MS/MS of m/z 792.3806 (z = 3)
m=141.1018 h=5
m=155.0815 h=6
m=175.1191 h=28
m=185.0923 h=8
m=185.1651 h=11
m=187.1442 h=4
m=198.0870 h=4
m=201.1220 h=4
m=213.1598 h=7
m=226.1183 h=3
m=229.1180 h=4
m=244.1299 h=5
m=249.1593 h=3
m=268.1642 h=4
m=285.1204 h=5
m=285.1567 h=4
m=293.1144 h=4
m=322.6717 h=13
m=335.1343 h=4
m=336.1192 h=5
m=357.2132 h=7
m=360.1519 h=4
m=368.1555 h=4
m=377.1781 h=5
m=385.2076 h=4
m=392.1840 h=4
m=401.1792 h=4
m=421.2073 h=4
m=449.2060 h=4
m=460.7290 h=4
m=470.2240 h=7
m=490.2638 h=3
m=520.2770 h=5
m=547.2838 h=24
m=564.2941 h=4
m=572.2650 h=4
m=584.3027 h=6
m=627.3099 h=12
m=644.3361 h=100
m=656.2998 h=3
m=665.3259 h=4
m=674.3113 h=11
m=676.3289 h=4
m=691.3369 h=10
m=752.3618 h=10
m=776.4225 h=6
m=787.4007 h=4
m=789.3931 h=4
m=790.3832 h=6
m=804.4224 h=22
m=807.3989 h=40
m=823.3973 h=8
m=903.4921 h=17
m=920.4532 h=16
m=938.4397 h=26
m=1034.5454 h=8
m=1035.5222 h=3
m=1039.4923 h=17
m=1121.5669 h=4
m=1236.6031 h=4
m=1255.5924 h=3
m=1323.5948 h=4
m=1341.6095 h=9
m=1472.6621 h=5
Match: KDLYGNIVMSGGTTMYPGLSDR
Confidence: secure
Mods: none
Elemental formula: C102H163N27O34S2
Monoisotopic mass: 2374.1297 Da
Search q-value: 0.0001
Protein match: Actin (MMYC01_205364, A0A175W1E5)
Residues: 291-312
Precursor neutral mass: 2374.120 Da
Residues whose order the peaks leave open: K1-D2, G5-N6, G11-T13, S20-D21
Assignments:
| m/z | ion |
|---|---|
| 155.0815 | int PG |
| 175.1191 | y1 |
| 185.1651 | int IV-CO |
| 201.1220 | int LS |
| 213.1598 | int IV |
| 226.1183 | b2-H2O |
| 229.1180 | int DL |
| 244.1299 | b2 |
| 268.1642 | int PGL |
| 285.1567 | int GNI |
| 322.6717 | y6 2+ |
| 335.1343 | int YGN |
| 357.2132 | b3 |
| 360.1519 | y3-NH3 |
| 377.1781 | y3 |
| 392.1840 | int DLY |
| 449.2060 | int DLYG |
| 470.2240 | int PGLSD |
| 490.2638 | y4 |
| 520.2770 | b4 |
| 547.2838 | y5 |
| 627.3099 | y6-NH3 |
| 644.3361 | y6 |
| 674.3113 | b6-NH3 |
| 691.3369 | b6 |
| 787.4007 | b7-NH3 |
| 789.3931 | y7-H2O |
| 804.4224 | b7 |
| 807.3989 | y7 |
| 903.4921 | b8 |
| 938.4397 | y8 |
| 1039.4923 | y9 |
| 1121.5669 | b10 |
| 1323.5948 | y13-H2O |
| 1341.6095 | y13 |
| 1472.6621 | y14 |

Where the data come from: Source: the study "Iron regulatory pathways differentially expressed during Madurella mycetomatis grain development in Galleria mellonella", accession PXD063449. Source organism: Madurella mycetomatis. Experimental condition: strain: MM55; material: mycelia; treatment: iron limitation; time: 7 days; medium: iron-deplete yeast nitrogen base with glucose and glutamine, pH 6.5; extract: SDS lysate, FASP tryptic digest. Digest: trypsin. Acquisition details: instrument Q Exactive, fragmentation HCD.